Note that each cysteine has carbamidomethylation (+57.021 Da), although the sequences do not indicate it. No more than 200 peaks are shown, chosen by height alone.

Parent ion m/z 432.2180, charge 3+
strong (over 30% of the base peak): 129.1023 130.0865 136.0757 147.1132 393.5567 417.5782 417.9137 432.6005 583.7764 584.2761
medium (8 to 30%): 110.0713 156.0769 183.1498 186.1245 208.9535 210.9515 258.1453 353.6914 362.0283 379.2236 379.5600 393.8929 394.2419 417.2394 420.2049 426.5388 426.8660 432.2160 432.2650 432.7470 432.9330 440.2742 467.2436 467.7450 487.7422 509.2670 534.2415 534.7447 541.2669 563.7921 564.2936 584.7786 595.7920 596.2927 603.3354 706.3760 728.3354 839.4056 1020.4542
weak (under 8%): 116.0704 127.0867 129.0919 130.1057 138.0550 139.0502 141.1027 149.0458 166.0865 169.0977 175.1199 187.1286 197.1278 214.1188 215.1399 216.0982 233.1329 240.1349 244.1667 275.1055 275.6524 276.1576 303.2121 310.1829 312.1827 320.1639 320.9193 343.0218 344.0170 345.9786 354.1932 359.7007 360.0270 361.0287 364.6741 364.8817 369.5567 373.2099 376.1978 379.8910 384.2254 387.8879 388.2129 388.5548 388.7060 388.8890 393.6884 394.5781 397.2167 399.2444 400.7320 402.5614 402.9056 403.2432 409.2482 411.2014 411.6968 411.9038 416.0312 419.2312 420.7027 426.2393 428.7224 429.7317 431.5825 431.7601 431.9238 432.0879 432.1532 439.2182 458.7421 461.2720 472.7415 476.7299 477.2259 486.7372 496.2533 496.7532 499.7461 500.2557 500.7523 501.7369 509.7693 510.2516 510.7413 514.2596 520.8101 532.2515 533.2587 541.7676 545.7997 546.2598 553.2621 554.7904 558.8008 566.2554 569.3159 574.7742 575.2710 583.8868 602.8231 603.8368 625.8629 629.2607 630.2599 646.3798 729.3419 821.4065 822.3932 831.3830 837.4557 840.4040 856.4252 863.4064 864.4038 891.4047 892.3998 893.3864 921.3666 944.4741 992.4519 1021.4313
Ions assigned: 147.11 y1 +K; 303.21 y2 +R; 440.27 y3 +H; 569.32 y4 +E; 706.38 y5 +H; 353.69 y5^2; 821.41 y6 +D; 411.20 y6^2; 541.27 y8^2 +M[+15.9949]I; 214.12 b2 +NV; 574.77 b9^2; 129.10 y1-H2O; 130.09 y1-NH3; 276.16 y4-H2O^2; 458.74 y7-H2O^2; 509.27 y8-CH4SO^2; 566.26 b9-NH3^2; 186.12 a2; 426.54 prec-NH3^3; 432.22 prec^3; 110.07 Imm-H; 130.11 y1-H2O+i; 187.13 a2+i; 354.19 y5^2+i; 509.77 y8-CH4SO^2+i; 541.77 y8^2+i
Possible peptides:
1. NVM[+15.9949]IDHEHRK 0.95
Chemical formula: C53H87N19O17S; Cleavages seen: 7 of 9; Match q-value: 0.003; Termini: one end was not made by the enzyme; Order not shown by the fragments: N1-V2, M3-I4

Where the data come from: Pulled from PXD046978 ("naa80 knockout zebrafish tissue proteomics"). Origin (species): Danio rerio. Recorded for this sample: material: gut; genotype: wild type. Digestion was done with trypsin. These are HCD spectra acquired on Orbitrap Exploris 480.